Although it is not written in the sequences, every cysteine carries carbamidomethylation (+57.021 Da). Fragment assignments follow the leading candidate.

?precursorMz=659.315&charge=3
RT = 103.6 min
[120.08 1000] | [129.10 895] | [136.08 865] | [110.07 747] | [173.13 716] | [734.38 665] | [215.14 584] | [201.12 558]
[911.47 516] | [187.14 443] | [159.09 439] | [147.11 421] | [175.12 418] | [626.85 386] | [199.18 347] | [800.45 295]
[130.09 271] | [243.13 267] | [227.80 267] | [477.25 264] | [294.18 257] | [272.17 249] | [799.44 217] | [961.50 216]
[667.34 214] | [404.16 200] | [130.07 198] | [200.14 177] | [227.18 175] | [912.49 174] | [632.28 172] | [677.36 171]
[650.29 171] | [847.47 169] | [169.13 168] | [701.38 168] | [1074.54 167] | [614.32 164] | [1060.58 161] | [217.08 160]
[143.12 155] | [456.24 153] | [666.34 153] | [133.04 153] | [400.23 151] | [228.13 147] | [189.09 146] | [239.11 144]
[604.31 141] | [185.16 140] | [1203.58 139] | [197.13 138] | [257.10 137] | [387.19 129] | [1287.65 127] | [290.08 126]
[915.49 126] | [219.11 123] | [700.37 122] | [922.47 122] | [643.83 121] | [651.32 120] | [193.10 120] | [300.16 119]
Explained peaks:
110.07  immonium H
133.04  immonium C(cam)
136.08  immonium Y
173.13  a2
175.12  y1
201.12  b2
300.16  LAD internal
387.19  b4
456.24  y8(2+)
477.25  y4
911.47  y8
1074.54  y9
1203.58  y10
Top candidate: SLADIICEYPSIHQSSR, very likely, 90%
PTMs: only the fixed ones; Monoisotopic mass: 1974.9469 Da; Matched intensity: 28%; Bond coverage: 7 of 16; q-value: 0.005; Precursor neutral mass: 1974.923 Da; Order not fixed by the main ion series: S1-L2, A3-D4, I5-C7, P10-H13, Q14-S16

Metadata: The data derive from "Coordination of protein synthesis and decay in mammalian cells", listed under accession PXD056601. The sample was sourced from Mus musculus. The study asks how changes in global protein synthesis rates alter protein degradation and dilution rates in mammalian cells. It combines live-cell imaging and modelling with label-free proteomics of mouse fibroblasts (NIH/3T3) and mouse embryonic stem cells (CGR8) treated with cycloheximide or DMSO vehicle. Protease: trypsin. Instrument = Orbitrap Exploris 480; fragmentation = HCD.